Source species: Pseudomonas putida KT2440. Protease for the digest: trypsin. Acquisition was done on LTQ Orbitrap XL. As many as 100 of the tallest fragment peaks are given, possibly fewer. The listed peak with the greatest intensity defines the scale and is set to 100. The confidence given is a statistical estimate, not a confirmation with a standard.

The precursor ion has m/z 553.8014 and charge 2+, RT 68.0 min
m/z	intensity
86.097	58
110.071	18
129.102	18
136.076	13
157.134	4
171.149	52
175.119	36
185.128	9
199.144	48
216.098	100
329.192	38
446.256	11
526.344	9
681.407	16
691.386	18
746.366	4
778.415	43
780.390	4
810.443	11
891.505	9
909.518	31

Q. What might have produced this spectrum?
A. TNLSSFKPGR
ID confidence: 90%
Close rivals: none

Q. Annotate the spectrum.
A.
ion	m/z
imm L/I	86.097
y1	175.119
b2	216.098
y3	329.192
y8^2	446.256
y6	691.386
b7	778.415
y8	891.505

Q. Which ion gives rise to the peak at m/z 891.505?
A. Identity of m/z 891.505: y8 - the last 8 residues (LSSFKPGR), charge 1+.